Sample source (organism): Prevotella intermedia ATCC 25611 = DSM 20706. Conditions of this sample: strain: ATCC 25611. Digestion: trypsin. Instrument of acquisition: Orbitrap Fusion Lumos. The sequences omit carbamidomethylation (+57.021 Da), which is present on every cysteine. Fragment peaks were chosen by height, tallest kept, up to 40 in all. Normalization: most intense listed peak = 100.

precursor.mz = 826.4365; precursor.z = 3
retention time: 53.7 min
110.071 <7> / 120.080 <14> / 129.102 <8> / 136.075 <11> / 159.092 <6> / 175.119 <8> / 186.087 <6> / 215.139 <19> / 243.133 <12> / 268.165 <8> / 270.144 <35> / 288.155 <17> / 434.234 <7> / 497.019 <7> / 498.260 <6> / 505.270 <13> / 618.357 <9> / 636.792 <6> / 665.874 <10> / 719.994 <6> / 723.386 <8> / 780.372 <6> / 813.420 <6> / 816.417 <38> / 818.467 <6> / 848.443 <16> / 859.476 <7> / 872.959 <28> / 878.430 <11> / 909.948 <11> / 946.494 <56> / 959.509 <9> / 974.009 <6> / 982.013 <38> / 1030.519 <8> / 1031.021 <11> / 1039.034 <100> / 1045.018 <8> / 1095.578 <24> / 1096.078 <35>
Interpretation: SSLINAFIGEDRNIVTEIAGTTR [99%]
Chemical formula: C106H177N31O37 | Backbone bonds with an ion: 13 of 22 | Protein: GTPase Der (der, A0A0S3ULG1) | Residues: 189-211 | Organism: Prevotella intermedia | Observed mass: 2476.288 Da
Annotated peaks: 175.119 y1; 434.234 y4; 505.270 y5; 618.357 y6; 848.443 y8; 665.874 y12++; 723.386 y13++; 816.417 y15++; 872.959 y16++; 946.494 y17++; 982.013 y18++; 1039.034 y19++; 1095.578 y20++; 288.155 b3; 1030.519 y19-NH3++; 270.144 b3-H2O; 498.260 b5-NH3; 186.087 internal NA; 215.139 internal EI-CO; 243.133 internal EI; 120.080 imm. F; 1031.021 y19-NH3++ iso1; 1096.078 y20++ iso1